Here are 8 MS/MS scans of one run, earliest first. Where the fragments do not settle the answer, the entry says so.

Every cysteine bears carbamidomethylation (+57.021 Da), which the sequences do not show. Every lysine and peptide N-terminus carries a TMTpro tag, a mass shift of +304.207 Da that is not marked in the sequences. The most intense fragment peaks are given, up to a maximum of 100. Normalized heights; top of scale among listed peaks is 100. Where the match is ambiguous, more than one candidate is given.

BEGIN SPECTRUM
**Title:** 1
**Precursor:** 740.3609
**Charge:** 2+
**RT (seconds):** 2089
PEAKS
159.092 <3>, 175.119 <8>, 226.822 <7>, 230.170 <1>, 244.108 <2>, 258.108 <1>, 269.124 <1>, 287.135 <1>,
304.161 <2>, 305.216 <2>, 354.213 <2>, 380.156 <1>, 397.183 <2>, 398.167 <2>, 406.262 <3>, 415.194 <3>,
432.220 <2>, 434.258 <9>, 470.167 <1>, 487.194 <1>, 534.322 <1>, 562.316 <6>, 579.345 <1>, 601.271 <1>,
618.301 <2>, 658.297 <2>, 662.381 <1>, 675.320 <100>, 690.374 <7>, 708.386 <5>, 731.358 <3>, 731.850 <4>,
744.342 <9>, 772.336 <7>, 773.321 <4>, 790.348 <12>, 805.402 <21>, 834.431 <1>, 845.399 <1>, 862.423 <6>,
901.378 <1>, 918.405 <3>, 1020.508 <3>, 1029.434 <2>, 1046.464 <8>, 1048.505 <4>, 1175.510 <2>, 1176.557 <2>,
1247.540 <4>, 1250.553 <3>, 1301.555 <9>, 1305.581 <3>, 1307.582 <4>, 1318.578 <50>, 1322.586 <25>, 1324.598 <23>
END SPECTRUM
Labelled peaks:
175.119 → y1 +R
304.161 → y2 +E
432.220 → y3 +Q
618.301 → y4 +W
675.320 → y5 +G
790.348 → y6 +N[Deamidated]
918.405 → y7 +Q
1046.464 → y8 +Q
434.258 → b1 +E
562.316 → b2 +Q
690.374 → b3 +Q
805.402 → b4 +N[Deamidated]
862.423 → b5 +G
1048.505 → b6 +W
1176.557 → b7 +Q
287.135 → y2-NH3
415.194 → y3-NH3
601.271 → y4-NH3
658.297 → y5-NH3
772.336 → y6-H2O
773.321 → y6-NH3
901.378 → y7-NH3
1029.434 → y8-NH3
845.399 → b5-NH3
406.262 → a1
534.322 → a2
662.381 → a3
834.431 → a5
1020.508 → a6
731.358 → prec-H2O(2+)
731.850 → prec-NH3(2+)
244.108 → internal-GW
258.108 → internal-QE
487.194 → internal-QN[Deamidated]GW
159.092 → imm(W)
305.216 → whole tag
Possible peptides:
- EQQN[Deamidated]GWQER (confidence 0.99)
Mass error: -0.1 ppm | Bond coverage: 8 of 8 | Neutral mass: 1478.707 Da | Order not shown by the fragments: none

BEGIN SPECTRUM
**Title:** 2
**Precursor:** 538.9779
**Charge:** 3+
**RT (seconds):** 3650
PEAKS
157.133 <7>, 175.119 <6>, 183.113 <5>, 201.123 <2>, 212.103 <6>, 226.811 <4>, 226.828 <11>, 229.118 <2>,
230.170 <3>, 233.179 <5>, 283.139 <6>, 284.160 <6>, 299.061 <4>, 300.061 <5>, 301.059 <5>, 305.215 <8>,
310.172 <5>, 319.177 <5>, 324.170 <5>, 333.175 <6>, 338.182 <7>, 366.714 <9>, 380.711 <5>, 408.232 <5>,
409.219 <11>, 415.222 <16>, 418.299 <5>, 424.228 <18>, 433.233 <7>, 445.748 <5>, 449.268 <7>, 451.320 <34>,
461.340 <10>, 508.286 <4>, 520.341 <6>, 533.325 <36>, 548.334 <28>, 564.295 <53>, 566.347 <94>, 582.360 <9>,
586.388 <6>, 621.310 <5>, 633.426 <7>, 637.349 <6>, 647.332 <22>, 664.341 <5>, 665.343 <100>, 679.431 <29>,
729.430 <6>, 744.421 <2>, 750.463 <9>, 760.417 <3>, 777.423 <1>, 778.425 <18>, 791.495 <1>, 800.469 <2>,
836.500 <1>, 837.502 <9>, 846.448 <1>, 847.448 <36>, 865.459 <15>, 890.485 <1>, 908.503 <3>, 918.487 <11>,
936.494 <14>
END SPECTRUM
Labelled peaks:
451.320 → y1 +K
566.347 → y2 +S[Formyl]
679.431 → y3 +I
750.463 → y4 +A
837.502 → y5 +S
449.268 → b2 +SG
564.295 → b3 +D
665.343 → b4 +T
778.425 → b5 +L
865.459 → b6 +S
936.494 → b7 +A
548.334 → y2-H2O
647.332 → b4-H2O
760.417 → b5-H2O
847.448 → b6-H2O
918.487 → b7-H2O
637.349 → a4
908.503 → a7
183.113 → internal-LS-H2O
201.123 → internal-LS
229.118 → internal-IS[Formyl]
305.215 → whole tag
Possible peptides:
- SGDTLSAIS[Formyl]K (confidence 0.90)
Mass error: -0.2 ppm | Bond coverage: 8 of 9 | Neutral mass: 1613.912 Da | Order not shown by the fragments: S1-G2

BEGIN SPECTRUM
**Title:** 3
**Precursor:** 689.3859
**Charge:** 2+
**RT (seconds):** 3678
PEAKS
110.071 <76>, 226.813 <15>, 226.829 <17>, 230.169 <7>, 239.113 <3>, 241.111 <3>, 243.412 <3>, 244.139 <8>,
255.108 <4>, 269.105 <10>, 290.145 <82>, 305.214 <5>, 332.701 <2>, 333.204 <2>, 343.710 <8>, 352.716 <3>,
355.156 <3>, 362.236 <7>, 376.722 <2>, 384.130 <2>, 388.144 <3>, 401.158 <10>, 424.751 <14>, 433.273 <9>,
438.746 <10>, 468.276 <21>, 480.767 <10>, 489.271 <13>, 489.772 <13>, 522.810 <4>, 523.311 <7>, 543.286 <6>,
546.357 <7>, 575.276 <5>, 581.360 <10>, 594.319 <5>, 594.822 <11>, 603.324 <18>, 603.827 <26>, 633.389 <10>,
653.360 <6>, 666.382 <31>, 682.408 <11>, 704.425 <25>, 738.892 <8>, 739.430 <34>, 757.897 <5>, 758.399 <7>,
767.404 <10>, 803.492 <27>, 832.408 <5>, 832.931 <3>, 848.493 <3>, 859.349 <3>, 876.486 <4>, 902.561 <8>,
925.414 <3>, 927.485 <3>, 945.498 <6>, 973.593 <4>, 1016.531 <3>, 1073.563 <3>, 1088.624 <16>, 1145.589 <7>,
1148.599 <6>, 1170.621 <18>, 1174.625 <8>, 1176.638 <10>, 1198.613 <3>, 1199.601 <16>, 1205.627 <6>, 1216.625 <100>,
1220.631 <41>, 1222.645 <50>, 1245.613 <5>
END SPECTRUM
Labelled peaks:
290.145 → y2 +S[Formyl]R
575.276 → y5 +VAD
832.408 → y8 +SAV
945.498 → y9 +L
1016.531 → y10 +A
362.236 → b1 +G
433.273 → b2 +A
546.357 → b3 +L
633.389 → b4 +S
704.425 → b5 +A
803.492 → b6 +V
902.561 → b7 +V
973.593 → b8 +A
1088.624 → b9 +D
388.144 → y3-NH3
927.485 → y9-H2O
305.214 → whole tag
Possible peptides:
- GALSAVVADS[Formyl]R (confidence 0.90)
Mass error: -0.9 ppm | Bond coverage: 9 of 10 | Neutral mass: 1376.757 Da | Order not shown by the fragments: S10-R11

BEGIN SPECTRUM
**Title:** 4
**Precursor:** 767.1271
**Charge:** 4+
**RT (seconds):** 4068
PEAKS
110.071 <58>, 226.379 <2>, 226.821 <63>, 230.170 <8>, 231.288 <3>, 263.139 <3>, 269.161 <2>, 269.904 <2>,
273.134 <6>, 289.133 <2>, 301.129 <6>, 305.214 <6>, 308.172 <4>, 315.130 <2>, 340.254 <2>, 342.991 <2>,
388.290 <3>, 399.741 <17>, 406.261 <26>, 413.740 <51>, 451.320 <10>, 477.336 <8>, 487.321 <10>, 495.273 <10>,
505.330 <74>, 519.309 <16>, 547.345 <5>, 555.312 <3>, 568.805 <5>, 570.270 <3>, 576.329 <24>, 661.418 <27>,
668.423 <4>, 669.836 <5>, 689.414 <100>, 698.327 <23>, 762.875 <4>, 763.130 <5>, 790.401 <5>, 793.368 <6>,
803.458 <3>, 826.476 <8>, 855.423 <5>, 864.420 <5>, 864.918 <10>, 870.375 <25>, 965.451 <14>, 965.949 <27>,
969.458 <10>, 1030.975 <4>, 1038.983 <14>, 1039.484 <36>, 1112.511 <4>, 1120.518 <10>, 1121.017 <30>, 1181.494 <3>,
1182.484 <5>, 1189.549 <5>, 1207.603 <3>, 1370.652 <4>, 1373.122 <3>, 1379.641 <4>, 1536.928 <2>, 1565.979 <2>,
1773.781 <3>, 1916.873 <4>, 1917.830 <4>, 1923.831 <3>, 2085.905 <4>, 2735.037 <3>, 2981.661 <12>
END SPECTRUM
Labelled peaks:
570.270 → y4
698.327 → y5 +Q
870.375 → y7 +GD
1181.494 → y10 +D[Dehydrated]VD
864.420 → y12(2+) +NK
965.451 → y14(2+) +SD
1038.983 → y15(2+) +F
1120.518 → y16(2+) +Y
519.309 → b2 +VD
576.329 → b3 +G
689.414 → b4 +L
826.476 → b5 +H
413.740 → b5(2+)
495.273 → b6(2+) +Y
568.805 → b7(2+) +F
669.836 → b9(2+) +SD
289.133 → y2-NH3
855.423 → y12-H2O(2+)
661.418 → a4
762.875 → prec-NH3(4+)
273.134 → internal-HY-CO
301.129 → internal-HY
308.172 → internal-GLH
110.071 → imm(H)
305.214 → whole tag
763.130 → prec-NH3(4+) 13C
864.918 → y12(2+) 13C
965.949 → y14(2+) 13C
Possible peptides:
- VDGLHYFSDNKD[Dehydrated]VDGDQTYMR (confidence 0.45)
- VDGLHYFSDNKDVD[Dehydrated]GDQTYMR (confidence 0.40)
The site of the modification is ambiguous.
Neutral mass: 3064.479 Da

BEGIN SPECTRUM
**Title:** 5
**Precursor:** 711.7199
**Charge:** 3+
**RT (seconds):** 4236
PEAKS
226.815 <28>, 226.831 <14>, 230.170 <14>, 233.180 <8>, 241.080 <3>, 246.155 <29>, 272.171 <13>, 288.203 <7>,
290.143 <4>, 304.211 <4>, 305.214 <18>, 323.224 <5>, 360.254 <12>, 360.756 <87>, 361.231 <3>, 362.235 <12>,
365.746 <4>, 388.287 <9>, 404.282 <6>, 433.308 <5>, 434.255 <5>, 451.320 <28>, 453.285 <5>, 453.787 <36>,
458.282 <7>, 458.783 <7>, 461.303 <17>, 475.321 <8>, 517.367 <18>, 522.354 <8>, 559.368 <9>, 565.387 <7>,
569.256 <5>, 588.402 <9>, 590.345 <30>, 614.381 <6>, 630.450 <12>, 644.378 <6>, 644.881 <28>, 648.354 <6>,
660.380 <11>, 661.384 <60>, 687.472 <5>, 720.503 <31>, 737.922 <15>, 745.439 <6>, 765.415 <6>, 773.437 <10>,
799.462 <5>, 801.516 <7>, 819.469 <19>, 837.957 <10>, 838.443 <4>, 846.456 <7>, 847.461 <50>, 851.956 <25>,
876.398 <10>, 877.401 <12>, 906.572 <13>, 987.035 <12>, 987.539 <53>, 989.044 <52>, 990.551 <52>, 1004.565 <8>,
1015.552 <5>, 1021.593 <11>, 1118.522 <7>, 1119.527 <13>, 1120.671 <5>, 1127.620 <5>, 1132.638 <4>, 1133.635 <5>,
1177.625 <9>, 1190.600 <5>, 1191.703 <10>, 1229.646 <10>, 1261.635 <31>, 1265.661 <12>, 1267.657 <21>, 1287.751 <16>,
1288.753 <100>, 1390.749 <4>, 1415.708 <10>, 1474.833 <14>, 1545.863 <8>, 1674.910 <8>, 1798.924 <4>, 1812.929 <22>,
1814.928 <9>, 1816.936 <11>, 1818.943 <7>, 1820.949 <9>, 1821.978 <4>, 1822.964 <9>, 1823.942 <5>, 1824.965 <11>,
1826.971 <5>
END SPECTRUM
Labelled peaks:
290.143 → y2 +DR
876.398 → y8
1118.522 → y10 +EL
404.282 → b1 +V
517.367 → b2 +I
630.450 → b3 +I
687.472 → b4 +G
801.516 → b5 +N
305.214 → whole tag
877.401 → y8 13C
1119.527 → y10 13C
Possible peptides:
- VIIGNNVELGANCAIDR via the M+1 peak (confidence 0.60)
Neutral mass: 2132.138 Da (M+1 peak)

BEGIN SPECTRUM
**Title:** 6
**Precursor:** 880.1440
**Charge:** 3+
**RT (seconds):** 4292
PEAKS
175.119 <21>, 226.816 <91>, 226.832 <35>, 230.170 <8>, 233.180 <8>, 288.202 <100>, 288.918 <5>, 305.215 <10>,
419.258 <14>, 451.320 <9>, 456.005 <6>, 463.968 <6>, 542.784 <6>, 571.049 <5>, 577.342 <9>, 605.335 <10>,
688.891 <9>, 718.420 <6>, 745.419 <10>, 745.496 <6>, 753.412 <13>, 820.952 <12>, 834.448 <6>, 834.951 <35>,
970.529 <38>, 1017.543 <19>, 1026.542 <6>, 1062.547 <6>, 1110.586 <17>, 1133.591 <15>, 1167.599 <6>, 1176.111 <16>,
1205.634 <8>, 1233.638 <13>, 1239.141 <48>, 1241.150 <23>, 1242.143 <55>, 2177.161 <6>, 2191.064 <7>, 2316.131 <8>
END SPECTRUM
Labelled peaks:
175.119 → y1 +R
288.202 → y2 +L
745.419 → y7
970.529 → y9 +PQ
1133.591 → y10 +Y
1017.543 → y15(2+)
1110.586 → y16(2+) +W
419.258 → b1 +N
605.335 → b2 +W
718.420 → b3 +I
688.891 → b6(2+) +D[Dehydrated]KE
753.412 → b7(2+) +E
834.951 → b8(2+) +Y
1026.542 → b12(2+)
1176.111 → b15(2+) +AID
1167.599 → b15-NH3(2+)
577.342 → a2
305.215 → whole tag
Possible peptides:
- NWID[Dehydrated]KEEYPQSAAIDLR (confidence 0.55)
- NWIDKE[Dehydrated]EYPQSAAIDLR (confidence 0.30)
The site of the modification is ambiguous.
Neutral mass: 2637.410 Da

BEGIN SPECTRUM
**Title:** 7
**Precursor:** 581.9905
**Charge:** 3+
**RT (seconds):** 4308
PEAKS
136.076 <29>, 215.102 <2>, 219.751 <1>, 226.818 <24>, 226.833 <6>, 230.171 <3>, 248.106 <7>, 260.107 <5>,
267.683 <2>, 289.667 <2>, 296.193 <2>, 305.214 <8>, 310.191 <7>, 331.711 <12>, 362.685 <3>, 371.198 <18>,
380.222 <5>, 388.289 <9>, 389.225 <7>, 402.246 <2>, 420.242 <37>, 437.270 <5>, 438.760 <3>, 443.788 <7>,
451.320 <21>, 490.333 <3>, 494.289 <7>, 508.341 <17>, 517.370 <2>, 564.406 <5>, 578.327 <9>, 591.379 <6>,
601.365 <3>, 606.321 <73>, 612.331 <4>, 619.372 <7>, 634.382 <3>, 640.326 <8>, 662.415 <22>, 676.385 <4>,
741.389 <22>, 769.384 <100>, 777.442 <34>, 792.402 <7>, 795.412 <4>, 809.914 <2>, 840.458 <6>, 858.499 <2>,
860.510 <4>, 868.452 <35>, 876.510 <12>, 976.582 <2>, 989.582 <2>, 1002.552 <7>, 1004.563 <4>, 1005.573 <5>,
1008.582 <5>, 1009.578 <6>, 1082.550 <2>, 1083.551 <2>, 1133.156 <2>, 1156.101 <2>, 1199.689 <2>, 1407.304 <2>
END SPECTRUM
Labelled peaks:
451.320 → y1 +K
508.341 → y2 +G
591.379 → y3 +T[Dehydrated]
296.193 → y3(2+)
662.415 → y4 +A
331.711 → y4(2+)
777.442 → y5 +D
389.225 → y5(2+)
876.510 → y6 +V
438.760 → y6(2+)
420.242 → b1 +D
606.321 → b2 +W
769.384 → b3 +Y
868.452 → b4 +V
1082.550 → b6 +VD
490.333 → y2-H2O
380.222 → y5-H2O(2+)
858.499 → y6-H2O
578.327 → a2
741.389 → a3
840.458 → a4
215.102 → internal-VD
136.076 → imm(Y)
305.214 → whole tag
1083.551 → b6 13C
Possible peptides:
- DWYVVDAT[Dehydrated]GK (confidence 0.90)
Mass error: +0.5 ppm | Bond coverage: 9 of 9 | Neutral mass: 1742.950 Da | Order not shown by the fragments: none

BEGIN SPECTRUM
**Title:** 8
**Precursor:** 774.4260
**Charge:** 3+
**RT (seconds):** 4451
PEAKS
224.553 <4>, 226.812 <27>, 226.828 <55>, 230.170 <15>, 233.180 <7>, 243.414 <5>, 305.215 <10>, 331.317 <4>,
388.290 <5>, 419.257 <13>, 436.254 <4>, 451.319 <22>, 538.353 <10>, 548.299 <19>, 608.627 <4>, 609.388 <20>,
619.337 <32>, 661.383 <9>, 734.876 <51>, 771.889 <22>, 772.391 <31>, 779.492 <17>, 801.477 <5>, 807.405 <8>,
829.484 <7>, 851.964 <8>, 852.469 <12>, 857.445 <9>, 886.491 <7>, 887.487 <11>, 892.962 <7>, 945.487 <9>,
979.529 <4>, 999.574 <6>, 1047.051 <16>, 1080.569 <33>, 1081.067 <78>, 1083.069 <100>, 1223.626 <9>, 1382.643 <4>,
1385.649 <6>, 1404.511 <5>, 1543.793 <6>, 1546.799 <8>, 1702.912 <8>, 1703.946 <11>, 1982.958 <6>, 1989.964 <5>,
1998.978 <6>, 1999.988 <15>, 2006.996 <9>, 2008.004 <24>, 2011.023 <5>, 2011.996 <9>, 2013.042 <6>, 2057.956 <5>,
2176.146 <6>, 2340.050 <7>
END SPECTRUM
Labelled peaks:
451.319 → y1 +K
538.353 → y2 +S
609.388 → y3 +A
779.492 → y5 +AV
1223.626 → y9
1702.912 → y14
851.964 → y14(2+)
887.487 → y15(2+) +A
419.257 → b1 +N
548.299 → b2 +E
619.337 → b3 +A
829.484 → b5 +PL
886.491 → b6 +G
999.574 → b7 +I
801.477 → a5
305.215 → whole tag
852.469 → y14(2+) 13C
Possible peptides:
- NEAPLGIVYGSDAVASK and a sodium ion in place of a proton (+21.982 Da), position not fixed by the fragments (confidence 0.90)
Neutral mass: 2320.256 Da

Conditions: Proteolysis was carried out with trypsin. Which instrument? Orbitrap Fusion Lumos.